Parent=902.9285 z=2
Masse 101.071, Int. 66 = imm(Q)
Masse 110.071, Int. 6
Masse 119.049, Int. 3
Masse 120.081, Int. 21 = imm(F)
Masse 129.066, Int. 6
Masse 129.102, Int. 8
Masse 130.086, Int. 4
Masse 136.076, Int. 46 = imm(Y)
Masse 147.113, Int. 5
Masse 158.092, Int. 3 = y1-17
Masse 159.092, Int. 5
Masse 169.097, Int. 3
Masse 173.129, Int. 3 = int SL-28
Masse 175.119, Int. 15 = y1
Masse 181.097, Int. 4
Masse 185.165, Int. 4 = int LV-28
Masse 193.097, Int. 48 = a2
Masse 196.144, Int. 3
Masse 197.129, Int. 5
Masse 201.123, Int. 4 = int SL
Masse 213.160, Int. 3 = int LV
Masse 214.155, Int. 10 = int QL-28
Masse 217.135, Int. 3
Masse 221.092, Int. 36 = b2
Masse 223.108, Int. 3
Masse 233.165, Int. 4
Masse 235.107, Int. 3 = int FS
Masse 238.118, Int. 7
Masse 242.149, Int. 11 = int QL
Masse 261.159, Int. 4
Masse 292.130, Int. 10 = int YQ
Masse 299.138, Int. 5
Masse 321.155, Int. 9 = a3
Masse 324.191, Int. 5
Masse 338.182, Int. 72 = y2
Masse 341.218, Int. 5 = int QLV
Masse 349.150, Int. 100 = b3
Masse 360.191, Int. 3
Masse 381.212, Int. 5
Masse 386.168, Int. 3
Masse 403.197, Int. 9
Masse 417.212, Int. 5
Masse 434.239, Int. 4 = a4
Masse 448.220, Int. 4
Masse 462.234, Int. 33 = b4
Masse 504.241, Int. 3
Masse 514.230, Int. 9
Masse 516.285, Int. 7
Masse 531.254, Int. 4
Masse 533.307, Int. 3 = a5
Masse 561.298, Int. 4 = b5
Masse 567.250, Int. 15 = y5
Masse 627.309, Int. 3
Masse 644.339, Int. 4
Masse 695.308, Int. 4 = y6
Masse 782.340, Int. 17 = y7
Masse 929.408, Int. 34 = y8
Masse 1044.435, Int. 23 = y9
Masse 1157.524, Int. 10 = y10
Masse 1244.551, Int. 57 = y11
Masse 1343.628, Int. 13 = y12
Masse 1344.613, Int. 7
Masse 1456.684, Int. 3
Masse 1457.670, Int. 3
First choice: GYQLVSLDFSQGGDYR
Chance of being right: 0.99
Mods: none
Elemental formula: C80H117N21O27
Theoretical neutral mass: 1803.8428 Da
Order taken from the database: G1-Y2, G12-D14

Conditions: Digestion was done with trypsin. Run on Q Exactive. Peaks come from MaxQuant's processed lists, in which most multiply charged fragments are given as 1+.